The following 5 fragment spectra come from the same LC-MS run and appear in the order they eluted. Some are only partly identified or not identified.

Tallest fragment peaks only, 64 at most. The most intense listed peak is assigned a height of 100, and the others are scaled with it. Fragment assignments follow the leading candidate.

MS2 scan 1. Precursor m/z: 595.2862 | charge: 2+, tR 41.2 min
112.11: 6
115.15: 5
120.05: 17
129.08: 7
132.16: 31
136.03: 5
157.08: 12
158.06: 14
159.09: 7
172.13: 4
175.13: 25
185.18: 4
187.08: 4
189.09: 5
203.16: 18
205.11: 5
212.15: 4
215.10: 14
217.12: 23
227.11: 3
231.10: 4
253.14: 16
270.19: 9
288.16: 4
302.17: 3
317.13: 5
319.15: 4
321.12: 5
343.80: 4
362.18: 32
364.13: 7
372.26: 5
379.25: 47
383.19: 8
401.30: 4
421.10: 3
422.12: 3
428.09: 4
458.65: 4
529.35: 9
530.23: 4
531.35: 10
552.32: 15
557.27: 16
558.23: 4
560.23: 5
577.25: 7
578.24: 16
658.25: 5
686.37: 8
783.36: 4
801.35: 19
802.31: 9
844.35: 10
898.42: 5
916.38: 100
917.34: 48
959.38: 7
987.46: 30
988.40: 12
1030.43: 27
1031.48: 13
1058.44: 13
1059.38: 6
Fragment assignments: [(132.16, "y1"), (203.16, "y2"), (270.19, "b2"), (557.27, "b5"), (686.37, "b6"), (801.35, "b7"), (916.38, "b8"), (987.46, "b9"), (1058.44, "b10"), (185.18, "y2-H2O"), (253.14, "b2-NH3"), (783.36, "b7-H2O"), (898.42, "b8-H2O"), (1030.43, "a10"), (558.23, "b5+i"), (802.31, "b7+i"), (917.34, "b8+i"), (988.40, "b9+i")]
Proposed peptide: IRTGEEDDAAI
Confidence: 0.90
Mods: none; Calculated mass: 1188.5622 Da; Neutral mass: 1188.558 Da

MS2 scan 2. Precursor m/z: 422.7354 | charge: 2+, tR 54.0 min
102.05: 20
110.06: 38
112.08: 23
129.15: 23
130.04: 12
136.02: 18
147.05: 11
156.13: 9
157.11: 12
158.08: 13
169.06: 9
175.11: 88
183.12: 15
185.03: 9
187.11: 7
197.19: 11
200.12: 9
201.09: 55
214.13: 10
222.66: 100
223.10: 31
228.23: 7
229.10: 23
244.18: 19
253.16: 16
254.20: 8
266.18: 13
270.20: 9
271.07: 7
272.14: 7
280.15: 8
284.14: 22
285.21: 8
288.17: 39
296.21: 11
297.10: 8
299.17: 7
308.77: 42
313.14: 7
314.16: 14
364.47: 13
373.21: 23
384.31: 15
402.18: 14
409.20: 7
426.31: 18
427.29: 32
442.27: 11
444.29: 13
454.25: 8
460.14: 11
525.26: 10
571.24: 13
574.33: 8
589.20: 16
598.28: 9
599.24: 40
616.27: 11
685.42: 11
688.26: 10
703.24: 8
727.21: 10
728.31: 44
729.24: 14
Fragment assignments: [(175.11, "y1"), (402.18, "y3"), (266.18, "y4²⁺"), (201.09, "b2"), (314.16, "b3"), (599.24, "b5"), (157.11, "y1-H2O"), (158.08, "y1-NH3"), (228.23, "y2-H2O"), (229.10, "y2-NH3"), (183.12, "b2-H2O"), (296.21, "b3-H2O"), (102.05, "a1")]
Proposed peptide: EALERAR
Confidence: 0.50
Other possibilities: EAIERAR 0.25; none of these 0.25
The sequence fits with Ile and with Leu.
Neutral mass: 843.456 Da

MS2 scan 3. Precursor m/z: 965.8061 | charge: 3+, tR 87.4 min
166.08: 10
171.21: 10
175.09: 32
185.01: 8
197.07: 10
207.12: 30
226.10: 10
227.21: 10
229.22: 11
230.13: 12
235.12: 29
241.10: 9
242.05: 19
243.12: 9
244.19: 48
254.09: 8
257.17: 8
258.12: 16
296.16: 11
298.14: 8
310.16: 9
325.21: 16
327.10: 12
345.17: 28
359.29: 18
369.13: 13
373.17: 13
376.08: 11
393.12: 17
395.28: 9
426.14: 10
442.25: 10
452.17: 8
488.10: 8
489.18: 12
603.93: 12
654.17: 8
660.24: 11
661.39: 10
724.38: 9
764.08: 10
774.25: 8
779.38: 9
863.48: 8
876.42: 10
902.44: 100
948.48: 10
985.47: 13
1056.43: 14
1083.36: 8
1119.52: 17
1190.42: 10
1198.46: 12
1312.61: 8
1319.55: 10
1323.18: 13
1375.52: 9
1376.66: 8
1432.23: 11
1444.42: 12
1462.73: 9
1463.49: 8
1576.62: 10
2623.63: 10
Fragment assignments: none
Proposed peptide: none found
Neutral mass: 2894.396 Da

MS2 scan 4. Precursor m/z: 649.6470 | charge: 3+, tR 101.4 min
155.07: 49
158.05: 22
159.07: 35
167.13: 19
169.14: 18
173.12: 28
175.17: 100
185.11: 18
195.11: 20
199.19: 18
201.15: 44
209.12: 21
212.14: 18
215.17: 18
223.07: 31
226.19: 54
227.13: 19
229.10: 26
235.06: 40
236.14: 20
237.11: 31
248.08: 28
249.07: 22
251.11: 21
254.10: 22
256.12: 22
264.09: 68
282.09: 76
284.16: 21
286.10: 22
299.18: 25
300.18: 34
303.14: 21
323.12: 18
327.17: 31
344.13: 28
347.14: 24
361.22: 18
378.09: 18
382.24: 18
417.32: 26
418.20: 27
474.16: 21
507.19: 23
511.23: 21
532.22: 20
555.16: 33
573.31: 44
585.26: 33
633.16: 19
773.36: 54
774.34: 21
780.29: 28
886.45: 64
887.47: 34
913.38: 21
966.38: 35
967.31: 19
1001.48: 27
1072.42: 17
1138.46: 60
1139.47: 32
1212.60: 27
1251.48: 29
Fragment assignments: [(175.17, "y1"), (417.32, "y3"), (209.12, "y3²⁺"), (532.22, "y4"), (633.16, "y5"), (780.29, "y6"), (966.38, "y8"), (1138.46, "y10"), (1251.48, "y11"), (201.15, "b2"), (361.22, "b3"), (158.05, "y1-NH3"), (286.10, "y2-H2O"), (173.12, "a2"), (967.31, "y8+i"), (1139.47, "y10+i")]
Proposed peptide: ISC[+57.0215]VVHIGDGEFTDIER
Confidence: 0.98
Mods: carbamidomethylation on C3; Calculated mass: 1945.9204 Da; Neutral mass: 1945.919 Da

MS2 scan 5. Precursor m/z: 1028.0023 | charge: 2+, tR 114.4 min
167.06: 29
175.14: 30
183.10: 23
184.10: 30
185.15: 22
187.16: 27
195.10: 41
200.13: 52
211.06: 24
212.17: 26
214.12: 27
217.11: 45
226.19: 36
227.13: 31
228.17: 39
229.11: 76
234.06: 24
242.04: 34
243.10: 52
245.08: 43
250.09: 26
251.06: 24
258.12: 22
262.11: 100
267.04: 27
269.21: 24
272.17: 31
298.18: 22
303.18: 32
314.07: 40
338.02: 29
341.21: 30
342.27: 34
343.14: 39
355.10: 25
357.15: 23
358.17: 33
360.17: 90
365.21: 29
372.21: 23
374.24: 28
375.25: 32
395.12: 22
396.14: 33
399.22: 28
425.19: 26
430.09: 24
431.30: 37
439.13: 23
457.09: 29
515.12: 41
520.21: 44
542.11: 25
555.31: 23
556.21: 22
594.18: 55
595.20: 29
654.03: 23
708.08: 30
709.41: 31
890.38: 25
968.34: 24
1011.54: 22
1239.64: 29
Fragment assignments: [(303.18, "y3"), (360.17, "y4"), (431.30, "y5"), (594.18, "y6"), (709.41, "y7"), (968.34, "y9"), (520.21, "y10²⁺"), (1239.64, "y12"), (262.11, "b2"), (228.17, "y2-H2O"), (342.27, "y4-H2O"), (245.08, "b2-NH3"), (343.14, "b3-H2O"), (234.06, "a2")]
Proposed peptide: FNVNNNIISAQMDYAGGVK
Confidence: 0.99
Mods: none; Calculated mass: 2053.9891 Da; Neutral mass: 2053.990 Da

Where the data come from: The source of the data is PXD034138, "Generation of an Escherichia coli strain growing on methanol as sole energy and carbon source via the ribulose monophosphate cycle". Sample source (organism): Escherichia coli. The study compares the proteome of an ancestral methanol-dependent Escherichia coli strain (BW25113 ΔfrmA ΔtpiA expressing mdh, hps and phi) grown on methanol plus pyruvate with that of an evolved synthetic methylotroph grown on methanol alone. Five biological replicate cultures per strain were harvested at mid-exponential phase and analysed by label-free proteomics. Sample conditions: material: cells. Proteins were proteolysed with trypsin. These spectra were measured on Orbitrap Fusion Lumos. MS2 resolution: low (0.5 m/z tolerance).